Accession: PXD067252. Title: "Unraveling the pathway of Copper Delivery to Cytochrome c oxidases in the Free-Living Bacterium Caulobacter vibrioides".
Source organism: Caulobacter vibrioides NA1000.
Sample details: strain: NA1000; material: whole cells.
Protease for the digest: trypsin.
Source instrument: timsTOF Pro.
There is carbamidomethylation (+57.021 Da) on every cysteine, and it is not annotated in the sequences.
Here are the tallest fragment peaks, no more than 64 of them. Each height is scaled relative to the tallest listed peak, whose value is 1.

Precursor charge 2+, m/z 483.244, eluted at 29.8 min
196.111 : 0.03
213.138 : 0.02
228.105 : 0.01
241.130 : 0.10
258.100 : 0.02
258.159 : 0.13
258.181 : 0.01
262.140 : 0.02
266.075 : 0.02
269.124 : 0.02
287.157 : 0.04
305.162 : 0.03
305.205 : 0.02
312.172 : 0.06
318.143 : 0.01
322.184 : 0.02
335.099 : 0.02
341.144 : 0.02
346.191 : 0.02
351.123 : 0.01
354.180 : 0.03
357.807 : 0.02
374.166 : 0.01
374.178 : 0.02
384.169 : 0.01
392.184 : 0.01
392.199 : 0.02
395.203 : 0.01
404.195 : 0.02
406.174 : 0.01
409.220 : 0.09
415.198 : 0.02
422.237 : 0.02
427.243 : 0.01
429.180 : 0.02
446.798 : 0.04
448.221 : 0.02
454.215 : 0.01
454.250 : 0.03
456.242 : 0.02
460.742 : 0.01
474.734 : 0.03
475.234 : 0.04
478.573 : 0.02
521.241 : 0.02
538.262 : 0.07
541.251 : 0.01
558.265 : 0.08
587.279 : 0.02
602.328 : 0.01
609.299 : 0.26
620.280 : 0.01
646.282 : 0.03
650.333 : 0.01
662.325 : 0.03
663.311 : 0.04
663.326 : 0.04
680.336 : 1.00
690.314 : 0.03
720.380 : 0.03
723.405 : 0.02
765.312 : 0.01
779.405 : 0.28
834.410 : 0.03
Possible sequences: {"WVAAESFR": "99%"}
Chemical formula: C45H64N12O12
Calculated monoisotopic mass: 964.4767 Da
Intensity explained: 63%
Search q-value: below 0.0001
Organism: Caulobacter vibrioides
Observed mass: 964.473 Da
Peak identities:
ion	m/z
a2	258.16
y2-NH3	305.16
y2	322.18
y3	409.22
precursor-NH3++	474.73
y4-NH3	521.24
y4	538.26
y5	609.30
y6-H2O	662.33
y6-NH3	663.31
y6	680.34
y7	779.41